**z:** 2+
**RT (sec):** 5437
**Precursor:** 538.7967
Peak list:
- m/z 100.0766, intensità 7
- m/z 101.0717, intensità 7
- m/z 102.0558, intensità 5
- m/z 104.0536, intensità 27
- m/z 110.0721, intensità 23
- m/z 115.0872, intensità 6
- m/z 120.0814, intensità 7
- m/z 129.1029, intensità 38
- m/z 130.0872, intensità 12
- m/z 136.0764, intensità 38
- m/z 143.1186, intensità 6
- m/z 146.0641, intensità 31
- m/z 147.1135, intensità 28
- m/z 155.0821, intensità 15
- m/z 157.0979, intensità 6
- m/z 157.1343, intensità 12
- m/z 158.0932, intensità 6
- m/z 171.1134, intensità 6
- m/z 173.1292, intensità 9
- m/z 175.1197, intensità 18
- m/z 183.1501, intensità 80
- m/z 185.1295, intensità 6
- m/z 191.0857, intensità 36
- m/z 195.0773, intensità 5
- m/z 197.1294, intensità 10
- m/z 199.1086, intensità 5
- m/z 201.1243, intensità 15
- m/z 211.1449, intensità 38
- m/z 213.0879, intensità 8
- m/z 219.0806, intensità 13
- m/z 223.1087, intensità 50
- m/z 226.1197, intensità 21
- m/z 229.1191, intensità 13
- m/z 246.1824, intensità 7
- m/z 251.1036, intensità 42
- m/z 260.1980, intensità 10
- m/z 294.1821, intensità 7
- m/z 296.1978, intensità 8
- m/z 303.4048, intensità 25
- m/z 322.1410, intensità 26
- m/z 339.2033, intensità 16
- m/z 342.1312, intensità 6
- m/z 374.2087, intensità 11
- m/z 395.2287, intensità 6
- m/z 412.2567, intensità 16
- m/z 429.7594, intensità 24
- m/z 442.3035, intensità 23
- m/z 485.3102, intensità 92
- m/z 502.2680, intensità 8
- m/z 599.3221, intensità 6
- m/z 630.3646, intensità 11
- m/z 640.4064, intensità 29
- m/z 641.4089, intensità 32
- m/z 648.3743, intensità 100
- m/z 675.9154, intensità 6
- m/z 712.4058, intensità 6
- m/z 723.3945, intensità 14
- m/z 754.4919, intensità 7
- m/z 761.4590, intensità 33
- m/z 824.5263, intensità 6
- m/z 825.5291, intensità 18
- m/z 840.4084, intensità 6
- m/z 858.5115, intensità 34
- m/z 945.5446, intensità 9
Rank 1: MSPIYPQLK
Probability correct: 99%
Formula: C50H81N11O13S
Theoretical neutral mass: 1075.5736 Da
Error: +4.9 ppm
Matched intensity: 44%
Backbone bonds with an ion: 7 of 8
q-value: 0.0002
Protein's organism: Drosophila melanogaster
Residues whose order the peaks leave open: P6-Q7
Peak assignments:
| m/z | ion |
|---|---|
| 147.1135 | y1 |
| 260.1980 | y2 |
| 485.3102 | y4 |
| 648.3743 | y5 |
| 761.4590 | y6 |
| 858.5115 | y7 |
| 429.7594 | y7 2+ |
| 945.5446 | y8 |
| 219.0806 | b2 |
| 129.1029 | y1-H2O |
| 130.0872 | y1-NH3 |
| 191.0857 | a2 |
| 339.2033 | int PQL |
| 374.2087 | int PIY |
| 502.2680 | int IYPQ |
| 599.3221 | int PIYPQ |
| 712.4058 | int PIYPQL |
| 101.0717 | Imm-Q |
| 104.0536 | Imm-M |
| 136.0764 | Imm-Y |

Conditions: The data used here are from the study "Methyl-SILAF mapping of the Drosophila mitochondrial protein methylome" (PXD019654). Species sampled: Drosophila melanogaster. The digestion used trypsin. Fragmentation used: HCD.